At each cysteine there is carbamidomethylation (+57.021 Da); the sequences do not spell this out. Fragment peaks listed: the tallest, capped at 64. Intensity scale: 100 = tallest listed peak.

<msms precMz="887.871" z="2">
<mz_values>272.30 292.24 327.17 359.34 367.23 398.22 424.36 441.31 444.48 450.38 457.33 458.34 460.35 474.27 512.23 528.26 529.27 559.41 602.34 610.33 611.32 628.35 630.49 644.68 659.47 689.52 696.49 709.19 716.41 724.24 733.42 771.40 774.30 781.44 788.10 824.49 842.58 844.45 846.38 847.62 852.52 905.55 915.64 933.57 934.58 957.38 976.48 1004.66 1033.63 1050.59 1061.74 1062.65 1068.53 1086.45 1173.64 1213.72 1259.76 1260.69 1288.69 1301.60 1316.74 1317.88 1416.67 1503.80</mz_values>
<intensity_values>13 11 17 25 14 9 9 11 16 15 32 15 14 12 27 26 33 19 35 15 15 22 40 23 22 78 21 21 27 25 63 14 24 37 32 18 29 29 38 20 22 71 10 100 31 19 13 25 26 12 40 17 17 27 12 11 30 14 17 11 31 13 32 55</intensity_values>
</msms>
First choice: no reliable match

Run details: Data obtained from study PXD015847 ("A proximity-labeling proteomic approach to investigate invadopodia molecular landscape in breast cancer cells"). Source species: Homo sapiens. Sample details: strain: MDA-MB-231; material: cells; extract: avidin pulldown of biotinylated proteins. Protein digestion was performed with trypsin. MS/MS acquired on LTQ Orbitrap Velos. Fragments were measured at unit resolution, so match them within 0.5 m/z.